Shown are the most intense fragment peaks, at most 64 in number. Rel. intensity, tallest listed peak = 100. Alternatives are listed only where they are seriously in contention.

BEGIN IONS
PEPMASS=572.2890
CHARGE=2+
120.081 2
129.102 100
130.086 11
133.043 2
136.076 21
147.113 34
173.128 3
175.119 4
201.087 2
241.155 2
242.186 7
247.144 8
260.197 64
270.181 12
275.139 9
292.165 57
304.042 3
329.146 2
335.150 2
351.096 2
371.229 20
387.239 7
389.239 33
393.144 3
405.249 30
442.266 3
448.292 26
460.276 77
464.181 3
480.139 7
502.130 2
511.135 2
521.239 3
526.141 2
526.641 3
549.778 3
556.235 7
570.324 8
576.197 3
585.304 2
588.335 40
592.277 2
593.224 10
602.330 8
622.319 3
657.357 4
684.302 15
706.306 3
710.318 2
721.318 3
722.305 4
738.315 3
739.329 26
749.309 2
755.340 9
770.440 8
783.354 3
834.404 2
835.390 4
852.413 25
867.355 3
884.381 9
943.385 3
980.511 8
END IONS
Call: YKLC(triox)QAELK (confidence 90%)
Modifications: trioxidation on C4
Theoretical neutral mass: 1142.5642 Da
Matched intensity: 83%
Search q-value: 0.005
Order not fixed by the main ion series: none
Identified fragments: 147.113 y1, 260.197 y2, 389.239 y3, 460.276 y4, 588.335 y5, 739.329 y6, 852.413 y7, 980.511 y8, 292.165 b2, 405.249 b3, 684.302 b5, 755.340 b6, 884.381 b7, 129.102 y1-H2O, 130.086 y1-NH3, 242.186 y2-H2O, 371.229 y3-H2O, 442.266 y4-H2O, 570.324 y5-H2O, 721.318 y6-H2O, 722.305 y6-NH3, 834.404 y7-H2O, 835.390 y7-NH3, 275.139 b2-NH3, 387.239 b3-H2O, 738.315 b6-NH3, 867.355 b7-NH3, 201.087 int. AE, 329.146 int. QAE, 351.096 int. C(triox)QA, 393.144 int. LC(triox)Q, 464.181 int. LC(triox)QA, 480.139 int. C(triox)QAE, 521.239 int. KLC(triox)Q, 136.076 immonium Y

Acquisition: Sample from Homo sapiens. Conditions of this sample: material: laser-microdissected glomeruli from FFPE kidney allograft biopsy. The proteins were cleaved with trypsin. Recorded on Orbitrap Fusion Lumos.